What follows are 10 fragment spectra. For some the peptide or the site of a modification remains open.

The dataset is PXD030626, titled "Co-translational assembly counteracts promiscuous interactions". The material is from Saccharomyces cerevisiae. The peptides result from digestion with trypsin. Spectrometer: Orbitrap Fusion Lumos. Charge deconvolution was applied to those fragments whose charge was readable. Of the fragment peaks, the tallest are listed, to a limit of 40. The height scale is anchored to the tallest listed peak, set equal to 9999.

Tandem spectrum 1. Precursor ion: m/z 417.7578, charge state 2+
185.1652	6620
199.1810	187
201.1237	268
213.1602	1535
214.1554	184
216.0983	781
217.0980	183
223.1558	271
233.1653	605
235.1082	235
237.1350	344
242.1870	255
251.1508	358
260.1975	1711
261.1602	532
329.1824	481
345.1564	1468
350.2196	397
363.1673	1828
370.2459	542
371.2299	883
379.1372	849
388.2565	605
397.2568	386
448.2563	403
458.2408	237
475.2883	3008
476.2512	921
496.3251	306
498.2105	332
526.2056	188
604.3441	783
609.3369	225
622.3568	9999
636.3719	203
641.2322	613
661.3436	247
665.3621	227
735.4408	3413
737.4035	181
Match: VLFSQLK (prob. 95%)
PTMs: none | Chemical formula: C40H67N9O10 | Monoisotopic mass: 833.5011 Da | Share of listed intensity explained: 85% | Organism: Saccharomyces cerevisiae | Neutral mass: 833.501 Da
What each peak is: 185.1652 = a2, 213.1602 = b2, 216.0983 = SQ internal, 217.0980 = FS-H2O internal, 233.1653 = LF-CO internal, 235.1082 = FS internal, 242.1870 = y2-H2O, 260.1975 = y2, 261.1602 = LF internal, 329.1824 = SQL internal, 345.1564 = FSQ-H2O internal, 363.1673 = FSQ internal, 370.2459 = y3-H2O, 371.2299 = y3-NH3, 388.2565 = y3, 475.2883 = y4, 476.2512 = LFSQ internal, 604.3441 = y5-H2O, 622.3568 = y5, 735.4408 = y6

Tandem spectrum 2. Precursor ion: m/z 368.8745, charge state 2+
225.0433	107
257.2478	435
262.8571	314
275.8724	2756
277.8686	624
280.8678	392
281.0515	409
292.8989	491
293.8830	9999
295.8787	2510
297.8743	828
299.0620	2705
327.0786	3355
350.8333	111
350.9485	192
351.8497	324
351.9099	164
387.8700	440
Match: none found
Neutral mass: 735.734 Da

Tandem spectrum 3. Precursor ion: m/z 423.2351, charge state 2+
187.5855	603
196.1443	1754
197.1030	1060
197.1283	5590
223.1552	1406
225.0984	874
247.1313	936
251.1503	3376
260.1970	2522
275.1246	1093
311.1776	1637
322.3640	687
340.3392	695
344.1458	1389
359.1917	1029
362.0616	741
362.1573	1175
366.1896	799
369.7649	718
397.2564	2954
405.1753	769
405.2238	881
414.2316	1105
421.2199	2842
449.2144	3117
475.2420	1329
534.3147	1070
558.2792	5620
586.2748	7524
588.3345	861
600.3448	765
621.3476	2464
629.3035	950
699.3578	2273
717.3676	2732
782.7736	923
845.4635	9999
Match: no peptide assigned
Neutral mass: 844.456 Da

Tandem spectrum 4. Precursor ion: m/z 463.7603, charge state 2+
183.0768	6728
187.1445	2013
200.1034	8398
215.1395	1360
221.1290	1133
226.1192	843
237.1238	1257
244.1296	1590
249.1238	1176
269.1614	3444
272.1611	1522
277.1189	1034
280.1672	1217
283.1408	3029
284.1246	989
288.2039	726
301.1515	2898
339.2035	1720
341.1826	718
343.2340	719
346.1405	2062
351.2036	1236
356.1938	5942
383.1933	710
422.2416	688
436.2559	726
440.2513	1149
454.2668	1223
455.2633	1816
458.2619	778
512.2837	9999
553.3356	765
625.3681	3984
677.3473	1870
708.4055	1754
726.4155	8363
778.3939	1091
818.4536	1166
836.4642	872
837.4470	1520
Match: unidentified
Neutral mass: 925.506 Da

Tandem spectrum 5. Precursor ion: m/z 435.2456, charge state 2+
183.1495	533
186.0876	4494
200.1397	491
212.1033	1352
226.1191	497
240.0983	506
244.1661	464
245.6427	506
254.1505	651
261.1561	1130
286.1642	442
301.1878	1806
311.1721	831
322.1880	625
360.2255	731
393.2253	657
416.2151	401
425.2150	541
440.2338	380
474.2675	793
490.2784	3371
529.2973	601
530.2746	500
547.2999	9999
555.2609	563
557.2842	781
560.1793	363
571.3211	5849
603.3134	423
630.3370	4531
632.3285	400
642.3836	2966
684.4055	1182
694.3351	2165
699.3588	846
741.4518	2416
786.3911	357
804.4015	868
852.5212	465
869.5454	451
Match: ANLPNVNK (prob. 95%)
PTMs: none | Chemical formula: C37H64N12O12 | Monoisotopic mass: 868.4767 Da | Share of listed intensity explained: 28% | Organism: Saccharomyces cerevisiae | Neutral mass: 868.477 Da
What each peak is: 186.0876 = b2, 261.1561 = y2, 286.1642 = y5^2, 311.1721 = PNV internal, 360.2255 = y3, 425.2150 = PNVN internal, 474.2675 = y4, 571.3211 = y5, 684.4055 = y6

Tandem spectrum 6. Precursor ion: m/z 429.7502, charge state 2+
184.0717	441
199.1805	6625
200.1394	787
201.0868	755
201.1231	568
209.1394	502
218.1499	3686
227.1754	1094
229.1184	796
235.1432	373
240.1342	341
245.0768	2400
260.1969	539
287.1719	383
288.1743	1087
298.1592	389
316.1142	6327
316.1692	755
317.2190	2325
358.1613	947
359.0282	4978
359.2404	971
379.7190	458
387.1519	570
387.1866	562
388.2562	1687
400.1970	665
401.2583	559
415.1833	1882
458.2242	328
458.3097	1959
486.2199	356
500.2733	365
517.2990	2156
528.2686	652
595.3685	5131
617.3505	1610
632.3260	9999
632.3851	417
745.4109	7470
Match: ILDEAVAK (prob. 98%)
PTMs: none | Chemical formula: C38H67N9O13 | Monoisotopic mass: 857.4858 Da | Share of listed intensity explained: 67% | Organism: Saccharomyces cerevisiae | Neutral mass: 857.486 Da
What each peak is: 199.1805 = a2, 200.1394 = y2-H2O, 201.0868 = EA internal, 201.1231 = y2-NH3, 218.1499 = y2, 227.1754 = b2, 229.1184 = LD internal, 245.0768 = DE internal, 316.1142 = DEA internal, 317.2190 = y3, 358.1613 = LDE internal, 388.2562 = y4, 415.1833 = DEAV internal, 500.2733 = y5-NH3, 517.2990 = y5, 632.3260 = y6, 745.4109 = y7

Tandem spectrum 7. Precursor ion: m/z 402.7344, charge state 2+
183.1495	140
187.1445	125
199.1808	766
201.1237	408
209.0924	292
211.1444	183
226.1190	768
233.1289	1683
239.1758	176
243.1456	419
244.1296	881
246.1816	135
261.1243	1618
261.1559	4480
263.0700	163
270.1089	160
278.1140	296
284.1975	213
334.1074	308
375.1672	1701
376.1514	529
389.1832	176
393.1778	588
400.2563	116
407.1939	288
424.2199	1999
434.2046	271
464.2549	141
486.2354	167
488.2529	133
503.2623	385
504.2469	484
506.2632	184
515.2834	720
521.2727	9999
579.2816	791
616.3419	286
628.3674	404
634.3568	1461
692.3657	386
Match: GLIPYNK (prob. 85%); else another sequence or form (prob. 15%)
PTMs: none | Chemical formula: C38H61N9O10 | Monoisotopic mass: 803.4541 Da | Share of listed intensity explained: 77% | Organism: Saccharomyces cerevisiae | Neutral mass: 803.454 Da
What each peak is: 183.1495 = IP-CO internal, 211.1444 = IP internal, 233.1289 = PY-CO internal, 243.1456 = y2-H2O, 244.1296 = y2-NH3, 261.1243 = PY internal, 261.1559 = y2, 278.1140 = YN internal, 284.1975 = b3, 375.1672 = PYN internal, 407.1939 = y3-NH3, 424.2199 = y3, 488.2529 = IPYN internal, 503.2623 = y4-H2O, 504.2469 = y4-NH3, 521.2727 = y4, 634.3568 = y5

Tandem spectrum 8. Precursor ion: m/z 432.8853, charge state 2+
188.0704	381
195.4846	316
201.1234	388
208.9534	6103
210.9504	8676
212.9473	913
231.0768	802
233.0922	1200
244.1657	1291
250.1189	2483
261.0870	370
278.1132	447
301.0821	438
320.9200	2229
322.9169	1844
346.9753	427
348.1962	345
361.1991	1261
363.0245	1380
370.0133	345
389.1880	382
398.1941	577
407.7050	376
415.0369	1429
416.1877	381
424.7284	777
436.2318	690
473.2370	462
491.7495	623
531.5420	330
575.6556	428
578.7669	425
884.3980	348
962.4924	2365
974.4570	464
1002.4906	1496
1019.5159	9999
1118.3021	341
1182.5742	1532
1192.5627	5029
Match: unidentified
Neutral mass: 863.756 Da

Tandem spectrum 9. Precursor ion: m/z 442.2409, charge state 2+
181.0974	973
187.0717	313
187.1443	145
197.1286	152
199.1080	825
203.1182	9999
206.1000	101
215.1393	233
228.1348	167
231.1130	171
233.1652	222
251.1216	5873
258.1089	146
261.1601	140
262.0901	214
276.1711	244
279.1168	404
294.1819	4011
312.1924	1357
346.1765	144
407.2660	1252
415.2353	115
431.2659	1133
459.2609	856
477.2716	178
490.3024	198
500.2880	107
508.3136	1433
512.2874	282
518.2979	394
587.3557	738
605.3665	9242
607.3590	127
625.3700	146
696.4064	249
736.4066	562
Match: FMPTLFK (prob. 95%)
PTMs: none | Chemical formula: C44H66N8O9S | Monoisotopic mass: 882.4673 Da | Share of listed intensity explained: 67% | Organism: Saccharomyces cerevisiae | Neutral mass: 882.467 Da
What each peak is: 181.0974 = PT-H2O internal, 187.1443 = TL-CO internal, 197.1286 = TL-H2O internal, 199.1080 = PT internal, 215.1393 = TL internal, 233.1652 = LF-CO internal, 251.1216 = a2, 261.1601 = LF internal, 276.1711 = y2-H2O, 279.1168 = b2, 294.1819 = y2, 312.1924 = PTL internal, 407.2660 = y3, 459.2609 = PTLF internal, 490.3024 = y4-H2O, 508.3136 = y4, 587.3557 = y5-H2O, 605.3665 = y5, 736.4066 = y6

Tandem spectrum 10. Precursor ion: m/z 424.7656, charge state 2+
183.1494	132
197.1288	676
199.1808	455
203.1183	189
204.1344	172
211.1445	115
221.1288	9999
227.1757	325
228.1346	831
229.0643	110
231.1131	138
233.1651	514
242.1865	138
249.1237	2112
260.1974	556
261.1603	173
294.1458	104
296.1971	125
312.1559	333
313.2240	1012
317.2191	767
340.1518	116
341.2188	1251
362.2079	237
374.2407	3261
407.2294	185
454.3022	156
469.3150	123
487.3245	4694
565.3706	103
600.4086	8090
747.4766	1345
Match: TFILGGLK (prob. 95%)
PTMs: none | Chemical formula: C41H69N9O10 | Monoisotopic mass: 847.5167 Da | Share of listed intensity explained: 91% | Organism: Saccharomyces cerevisiae | Neutral mass: 847.517 Da
What each peak is: 199.1808 = IL-CO internal, 221.1288 = a2, 227.1757 = IL internal, 228.1346 = LGG internal, 231.1131 = b2-H2O, 233.1651 = FI-CO internal, 242.1865 = y2-H2O, 249.1237 = b2, 260.1974 = y2, 261.1603 = FI internal, 317.2191 = y3, 341.2188 = ILGG internal, 362.2079 = b3, 374.2407 = y4, 487.3245 = y5, 600.4086 = y6, 747.4766 = y7